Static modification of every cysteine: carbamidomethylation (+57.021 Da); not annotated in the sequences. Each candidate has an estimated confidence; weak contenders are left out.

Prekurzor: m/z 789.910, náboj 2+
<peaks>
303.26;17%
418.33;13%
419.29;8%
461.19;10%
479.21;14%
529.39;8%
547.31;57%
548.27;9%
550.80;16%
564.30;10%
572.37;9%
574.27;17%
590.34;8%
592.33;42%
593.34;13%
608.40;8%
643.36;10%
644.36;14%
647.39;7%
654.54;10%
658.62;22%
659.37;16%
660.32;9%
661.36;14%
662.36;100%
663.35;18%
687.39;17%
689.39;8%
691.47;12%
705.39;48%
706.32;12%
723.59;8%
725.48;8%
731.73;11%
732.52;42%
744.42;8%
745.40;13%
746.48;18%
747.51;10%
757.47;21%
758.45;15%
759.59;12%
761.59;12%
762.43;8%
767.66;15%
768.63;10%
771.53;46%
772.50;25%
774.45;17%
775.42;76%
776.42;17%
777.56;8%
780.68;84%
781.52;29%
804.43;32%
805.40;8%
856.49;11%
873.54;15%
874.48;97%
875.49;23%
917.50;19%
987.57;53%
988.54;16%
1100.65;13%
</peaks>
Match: DFTDLIVIN[+0.9840]EDRK
Certainty: 95%
Explained intensity: 68%; Cleavages seen: 10 of 12
Peak assignments:
303.26	y2
418.33	y3
461.19	b4-H2O
479.21	b4
547.31	y4
548.27	y4 isotope
550.80	y9^2+
564.30	a5
574.27	b5-H2O
592.33	b5
593.34	b5 isotope
608.40	y10^2+
644.36	y5-H2O
662.36	y5
663.35	y5 isotope
687.39	b6-H2O
705.39	b6
706.32	b6 isotope
723.59	y12-H2O^2+
732.52	y12^2+
775.42	y6
776.42	y6 isotope
780.68	p-H2O^2+
804.43	b7
805.40	b7 isotope
856.49	y7-H2O
874.48	y7
875.49	y7 isotope
917.50	b8
987.57	y8
988.54	y8 isotope
1100.65	y9

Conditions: Sample details: run type: standard; material: synthetic tryptic peptide pool. Instrument used: Orbitrap Fusion ETD. Fragmentation used: CID. Fragment m/z values are accurate only to about 0.5. The sample consists of synthetic peptides.